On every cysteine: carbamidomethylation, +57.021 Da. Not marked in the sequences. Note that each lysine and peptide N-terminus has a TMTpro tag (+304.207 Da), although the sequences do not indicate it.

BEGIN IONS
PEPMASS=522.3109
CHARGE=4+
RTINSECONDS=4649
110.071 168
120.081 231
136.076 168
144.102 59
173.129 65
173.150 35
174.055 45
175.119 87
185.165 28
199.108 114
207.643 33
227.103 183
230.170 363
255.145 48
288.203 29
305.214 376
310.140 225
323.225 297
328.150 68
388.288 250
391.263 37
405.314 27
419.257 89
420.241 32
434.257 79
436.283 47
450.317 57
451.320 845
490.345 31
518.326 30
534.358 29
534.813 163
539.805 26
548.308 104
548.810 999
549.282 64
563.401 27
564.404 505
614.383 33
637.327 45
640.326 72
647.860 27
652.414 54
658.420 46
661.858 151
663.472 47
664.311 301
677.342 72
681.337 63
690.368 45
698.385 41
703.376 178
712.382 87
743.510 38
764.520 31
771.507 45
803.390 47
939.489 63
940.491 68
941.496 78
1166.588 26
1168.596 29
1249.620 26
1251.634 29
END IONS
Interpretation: EDDKPETVIK 99%
Monoisotopic mass: 2085.2139 Da
Precursor mass error: +0.3 ppm
Intensity explained: 55%
Cleavages seen: 8 of 9
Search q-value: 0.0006
Protein: GTP:AMP phosphotransferase AK3, mitochondrial (AK3, Q9UIJ7)
Residues: 162-171
Neutral mass: 2085.214 Da
Residues whose order the peaks leave open: P5-E6
Explained peaks: 451.320 = y1 | 564.404 = y2 | 663.472 = y3 | 764.520 = y4 | 434.257 = b1 | 549.282 = b2 | 664.311 = b3 | 548.810 = b4^2 | 661.858 = b6^2 | 712.382 = b7^2 | 539.805 = b4-18^2 | 703.376 = b7-18^2 | 199.108 = int. PE-28 | 227.103 = int. PE | 310.140 = int. PET-18 | 328.150 = int. PET | 305.214 = cleaved tag

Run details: Organism(s): Homo sapiens. The peptides result from digestion with trypsin. Fragmentation was carried out by HCD, with Orbitrap Exploris 480 as the instrument.